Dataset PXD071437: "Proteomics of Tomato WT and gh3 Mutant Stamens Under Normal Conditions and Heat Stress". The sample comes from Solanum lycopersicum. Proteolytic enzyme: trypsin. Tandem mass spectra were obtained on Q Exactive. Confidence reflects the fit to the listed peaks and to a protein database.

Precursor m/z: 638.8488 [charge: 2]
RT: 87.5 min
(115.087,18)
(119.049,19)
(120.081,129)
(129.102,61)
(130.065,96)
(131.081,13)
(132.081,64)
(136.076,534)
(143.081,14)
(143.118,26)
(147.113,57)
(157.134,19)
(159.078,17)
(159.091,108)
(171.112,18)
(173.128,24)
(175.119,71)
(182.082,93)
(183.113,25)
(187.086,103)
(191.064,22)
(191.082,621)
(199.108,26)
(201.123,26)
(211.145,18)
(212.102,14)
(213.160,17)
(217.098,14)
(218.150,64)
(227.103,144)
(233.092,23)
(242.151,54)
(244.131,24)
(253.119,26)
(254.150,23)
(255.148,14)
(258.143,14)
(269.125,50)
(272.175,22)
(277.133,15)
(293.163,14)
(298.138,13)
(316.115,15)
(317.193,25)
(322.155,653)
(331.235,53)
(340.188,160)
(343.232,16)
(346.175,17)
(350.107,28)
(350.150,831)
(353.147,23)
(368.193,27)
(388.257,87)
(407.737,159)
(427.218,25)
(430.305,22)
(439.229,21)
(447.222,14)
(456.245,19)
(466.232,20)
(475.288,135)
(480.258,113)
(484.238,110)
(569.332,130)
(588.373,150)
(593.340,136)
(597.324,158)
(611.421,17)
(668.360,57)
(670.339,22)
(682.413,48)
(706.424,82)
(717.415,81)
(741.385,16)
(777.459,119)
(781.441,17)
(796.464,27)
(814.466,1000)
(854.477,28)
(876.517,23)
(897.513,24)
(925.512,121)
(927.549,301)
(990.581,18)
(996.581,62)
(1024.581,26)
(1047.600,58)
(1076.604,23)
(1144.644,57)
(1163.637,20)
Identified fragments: y(1) +K at 147.113; y(2) +A at 218.150; y(3) +I at 331.235; y(4) +G at 388.257; y(5) +S at 475.288; y(6) +L at 588.373; y(7) +E at 717.415; y(8) +P at 814.466; y(8)^2+ at 407.737; y(9) +L at 927.549; b(2) +YW at 350.150; y(1)-H2O at 129.102; y(2)-NH3 at 201.123; y(8)-H2O at 796.464; a(2) at 322.155; internal GI-CO at 143.118; internal GI at 171.112; internal PE-CO at 199.108; internal LP at 211.145; internal PE at 227.103; internal GIA at 242.151; internal LSG at 258.143; internal LPE at 340.188; internal PELS at 427.218; internal PELSG at 484.238; internal PELSGI at 597.324; immonium Y at 136.076; immonium W at 159.091
Proposed sequence: YWLPELSGIAK
Confidence: 0.99
Modifications: none
Molecular formula: C62H93N13O16
Theoretical neutral mass: 1275.6863 Da
Error: -2.6 ppm
Share of listed intensity explained: 62%
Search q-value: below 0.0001
Precursor neutral mass: 1275.683 Da
Order not shown by the fragments: Y1-W2